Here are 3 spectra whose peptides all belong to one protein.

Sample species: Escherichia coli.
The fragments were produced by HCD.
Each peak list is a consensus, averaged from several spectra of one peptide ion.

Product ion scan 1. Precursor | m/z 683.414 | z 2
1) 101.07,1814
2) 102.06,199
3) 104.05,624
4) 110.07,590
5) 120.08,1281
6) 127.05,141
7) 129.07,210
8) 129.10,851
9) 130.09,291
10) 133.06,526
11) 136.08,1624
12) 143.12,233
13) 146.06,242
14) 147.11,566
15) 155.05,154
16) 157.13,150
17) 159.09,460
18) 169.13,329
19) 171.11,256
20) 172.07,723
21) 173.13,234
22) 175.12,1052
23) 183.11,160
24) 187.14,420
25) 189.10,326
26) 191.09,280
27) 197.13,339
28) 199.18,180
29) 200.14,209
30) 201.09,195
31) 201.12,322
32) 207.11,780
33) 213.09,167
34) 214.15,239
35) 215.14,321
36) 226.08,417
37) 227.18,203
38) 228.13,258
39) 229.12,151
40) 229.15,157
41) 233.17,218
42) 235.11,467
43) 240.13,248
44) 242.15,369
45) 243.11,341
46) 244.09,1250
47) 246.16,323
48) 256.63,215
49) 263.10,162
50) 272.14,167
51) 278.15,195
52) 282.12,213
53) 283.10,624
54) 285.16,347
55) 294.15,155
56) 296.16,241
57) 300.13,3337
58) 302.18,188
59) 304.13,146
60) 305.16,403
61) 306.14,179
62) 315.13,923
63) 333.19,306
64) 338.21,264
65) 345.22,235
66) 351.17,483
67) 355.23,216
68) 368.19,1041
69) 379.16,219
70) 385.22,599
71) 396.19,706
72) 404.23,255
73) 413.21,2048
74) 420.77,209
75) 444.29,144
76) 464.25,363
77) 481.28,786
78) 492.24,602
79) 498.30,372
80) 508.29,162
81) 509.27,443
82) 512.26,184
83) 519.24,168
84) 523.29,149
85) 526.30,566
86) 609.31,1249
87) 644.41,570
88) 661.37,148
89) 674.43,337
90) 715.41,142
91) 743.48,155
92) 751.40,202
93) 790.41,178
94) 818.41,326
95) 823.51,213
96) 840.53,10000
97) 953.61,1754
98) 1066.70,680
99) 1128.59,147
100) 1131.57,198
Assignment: GNQLLPVSLVK(ac)R (0.99)
Fragment ions:
101.07: Q immonium
143.12: K(ac) immonium
155.05: b(2)-NH3
169.13: PV-CO internal
172.07: b(2)
173.13: SL-CO internal
175.12: y(1)
183.11: SL-H2O internal
197.13: PV internal
199.18: LL-CO internal
201.12: SL internal
214.15: QL-CO internal
227.18: LL internal
242.15: QL internal
243.11: NQ internal
272.14: a(3)
282.12: b(3)-H2O
283.10: b(3)-NH3
300.13: b(3)
345.22: y(2)
355.23: QLL internal
385.22: a(4)
396.19: b(4)-NH3
413.21: b(4)
420.77: y(7)^2+
444.29: y(3)
498.30: a(5)
508.29: b(5)-H2O
509.27: b(5)-NH3
526.30: b(5)
644.41: y(5)
743.48: y(6)
823.51: y(7)-NH3
840.53: y(7)
953.61: y(8)
1066.70: y(9)

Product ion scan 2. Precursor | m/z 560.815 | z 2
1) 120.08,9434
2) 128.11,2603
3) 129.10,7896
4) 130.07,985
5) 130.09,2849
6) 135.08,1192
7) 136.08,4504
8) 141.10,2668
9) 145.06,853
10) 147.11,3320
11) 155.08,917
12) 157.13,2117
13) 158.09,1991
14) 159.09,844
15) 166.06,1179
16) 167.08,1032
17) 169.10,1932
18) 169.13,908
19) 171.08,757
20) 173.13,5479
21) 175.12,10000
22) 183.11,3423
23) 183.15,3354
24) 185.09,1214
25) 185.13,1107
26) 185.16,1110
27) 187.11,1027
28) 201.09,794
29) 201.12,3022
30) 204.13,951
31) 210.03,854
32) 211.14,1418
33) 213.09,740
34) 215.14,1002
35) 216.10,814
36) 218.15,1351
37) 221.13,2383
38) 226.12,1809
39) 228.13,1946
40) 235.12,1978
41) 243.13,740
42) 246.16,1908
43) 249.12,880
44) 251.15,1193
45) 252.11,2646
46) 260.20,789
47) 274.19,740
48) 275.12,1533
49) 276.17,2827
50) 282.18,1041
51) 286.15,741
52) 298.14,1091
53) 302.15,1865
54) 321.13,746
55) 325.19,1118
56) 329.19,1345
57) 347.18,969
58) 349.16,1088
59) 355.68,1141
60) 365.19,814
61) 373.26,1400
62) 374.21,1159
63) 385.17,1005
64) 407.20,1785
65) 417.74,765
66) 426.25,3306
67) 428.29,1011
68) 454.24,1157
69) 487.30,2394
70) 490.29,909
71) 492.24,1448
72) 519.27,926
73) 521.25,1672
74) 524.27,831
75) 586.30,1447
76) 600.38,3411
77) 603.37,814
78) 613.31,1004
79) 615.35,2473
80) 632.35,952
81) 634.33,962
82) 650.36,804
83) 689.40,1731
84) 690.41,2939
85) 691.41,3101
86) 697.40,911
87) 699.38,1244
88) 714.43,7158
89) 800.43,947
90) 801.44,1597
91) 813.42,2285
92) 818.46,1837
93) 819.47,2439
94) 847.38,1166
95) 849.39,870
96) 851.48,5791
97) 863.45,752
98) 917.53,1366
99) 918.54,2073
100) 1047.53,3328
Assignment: (fo)-AAVHNLLAQR (0.99)
Fragment ions:
158.09: y(1)-NH3
171.08: b(2)
175.12: y(1)
286.15: y(2)-NH3
365.19: HNL internal
374.21: y(3)
407.20: b(4)
417.74: y(7)-NH3^2+
426.25: y(7)^2+
487.30: y(4)
521.25: b(5)
600.38: y(5)
634.33: b(6)
697.40: y(6)-NH3
714.43: y(6)
800.43: b(8)-H2O
818.46: b(8)
851.48: y(7)

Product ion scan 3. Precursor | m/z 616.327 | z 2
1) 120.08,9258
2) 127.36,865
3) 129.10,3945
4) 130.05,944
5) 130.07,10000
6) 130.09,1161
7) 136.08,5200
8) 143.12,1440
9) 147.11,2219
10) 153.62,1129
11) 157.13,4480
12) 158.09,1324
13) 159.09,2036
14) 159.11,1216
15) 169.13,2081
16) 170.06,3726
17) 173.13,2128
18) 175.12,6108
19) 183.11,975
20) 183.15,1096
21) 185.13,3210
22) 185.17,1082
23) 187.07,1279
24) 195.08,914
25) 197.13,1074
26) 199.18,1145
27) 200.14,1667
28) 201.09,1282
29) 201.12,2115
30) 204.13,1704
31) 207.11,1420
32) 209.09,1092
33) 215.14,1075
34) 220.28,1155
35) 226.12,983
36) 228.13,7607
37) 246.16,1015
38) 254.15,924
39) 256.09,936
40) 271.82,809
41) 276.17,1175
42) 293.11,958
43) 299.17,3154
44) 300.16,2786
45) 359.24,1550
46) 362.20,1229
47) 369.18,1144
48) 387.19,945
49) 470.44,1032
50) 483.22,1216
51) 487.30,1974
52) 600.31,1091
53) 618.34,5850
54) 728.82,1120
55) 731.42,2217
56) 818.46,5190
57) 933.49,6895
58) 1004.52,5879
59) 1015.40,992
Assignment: (carb)-ALADSLMQLAR (0.99)
Fragment ions:
158.09: y(1)-NH3
175.12: y(1)
200.14: a(2)
228.13: b(2)
246.16: y(2)
299.17: b(3)
300.16: LAD internal
359.24: y(3)
387.19: LADS internal
483.22: b(5)-H2O
487.30: y(4)
618.34: y(5)
731.42: y(6)
818.46: y(7)
933.49: y(8)
1004.52: y(9)

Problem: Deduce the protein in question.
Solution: Lactose operon repressor (lacI, P03023).

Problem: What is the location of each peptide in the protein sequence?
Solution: AAVHNLLAQR (109-118), GNQLLPVSLVKR (315-326), ALADSLMQLAR (341-351).

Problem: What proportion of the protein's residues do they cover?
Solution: Coverage: 33 of 360 residues, 9%.